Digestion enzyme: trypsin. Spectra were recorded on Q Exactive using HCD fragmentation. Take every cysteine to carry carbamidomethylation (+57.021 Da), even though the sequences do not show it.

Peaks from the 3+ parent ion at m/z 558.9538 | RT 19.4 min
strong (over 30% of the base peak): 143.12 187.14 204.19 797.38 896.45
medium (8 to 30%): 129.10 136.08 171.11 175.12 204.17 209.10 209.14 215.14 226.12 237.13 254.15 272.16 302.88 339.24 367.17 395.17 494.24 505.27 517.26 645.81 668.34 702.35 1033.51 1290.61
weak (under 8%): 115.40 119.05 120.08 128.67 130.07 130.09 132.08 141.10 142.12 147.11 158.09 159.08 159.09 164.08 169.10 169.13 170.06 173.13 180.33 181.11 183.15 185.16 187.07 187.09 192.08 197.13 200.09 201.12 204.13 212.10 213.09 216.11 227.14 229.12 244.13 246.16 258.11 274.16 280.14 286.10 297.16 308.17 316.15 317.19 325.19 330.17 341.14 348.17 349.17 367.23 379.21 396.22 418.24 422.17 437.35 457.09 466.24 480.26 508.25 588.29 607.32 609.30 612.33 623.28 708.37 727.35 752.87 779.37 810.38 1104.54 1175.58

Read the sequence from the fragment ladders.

The precursor, m/z 558.9538 with charge state 3+, has neutral mass 1673.840 Da.

y series, read from the C-terminus, beginning at water plus a proton (19.018):
y1 175.12: +156.10 = R
y2 246.16: +71.04 = A
y3 317.19: +71.03 = A
y4 418.24: +101.05 = T
y5 505.27: +87.03 = S
y6 668.34: +163.07 = Y
y7 797.38: +129.04 = E
y8 896.45: +99.07 = V
y9 1033.51: +137.06 = H
y10 1104.54: +71.03 = A
y11 1175.58: +71.04 = A
y12 1290.61: +115.03 = maybe D
From the end of the y ladder to the whole peptide (MH+): 384.24 = an unresolved gap

From a start of one proton (1.007), the b ions read from the N-terminal end:
b2 171.11: +170.10 = a gap, perhaps A + V, or G + L/I
b3 272.16: +101.05 = T

b 272.16 plus y 1290.61 differs from the neutral mass plus two protons by 113.08 = L/I

These singly charged ions give only part of the sequence: (170.10 Da)TL(115.03 Da)AAHVEYSTAAR. L is written for L/I.

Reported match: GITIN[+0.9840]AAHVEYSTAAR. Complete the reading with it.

- GI: calculated 170.106, observed 170.10
- N[+0.9840]: calculated 115.027, observed 115.03
Whole peptide: calculated 1673.837 Da, measured 1673.840.

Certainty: secure
Interpreted peaks: y1 +R = 175.12 | y2 +A = 246.16 | y3 +A = 317.19 | y4 +T = 418.24 | y5 +S = 505.27 | y6 +Y = 668.34 | y7 +E = 797.38 | y8 +V = 896.45 | y9 +H = 1033.51 | y9++ = 517.26 | y10 +A = 1104.54 | y11 +A = 1175.58 | y11++ = 588.29 | y12 +N[+0.9840] = 1290.61 | y12++ = 645.81 | y13++ +I = 702.35 | y14++ +T = 752.87 | b2 +GI = 171.11 | b3 +T = 272.16 | y1-NH3 = 158.09 | y7-H2O = 779.37 | y9-H2O++ = 508.25 | b3-H2O = 254.15 | b4-H2O = 367.23 | a2 = 143.12 | internal N[+0.9840]A-CO = 159.08 | internal AH-CO = 181.11 | internal N[+0.9840]A = 187.07 | internal IT-CO = 187.14 | internal IT-H2O = 197.13 | internal IN[+0.9840]-CO = 201.12 | internal AH = 209.10 | internal HV-CO = 209.14 | internal IT = 215.14 | internal TAA-H2O = 226.12 | internal IN[+0.9840] = 229.12 | internal HV = 237.13 | internal TAA = 244.13 | internal N[+0.9840]AA = 258.11 | internal AAH = 280.14 | internal AHV = 308.17 | internal TIN[+0.9840] = 330.17 | internal AAHV = 379.21 | internal N[+0.9840]AAH = 395.17 | Y immonium = 136.08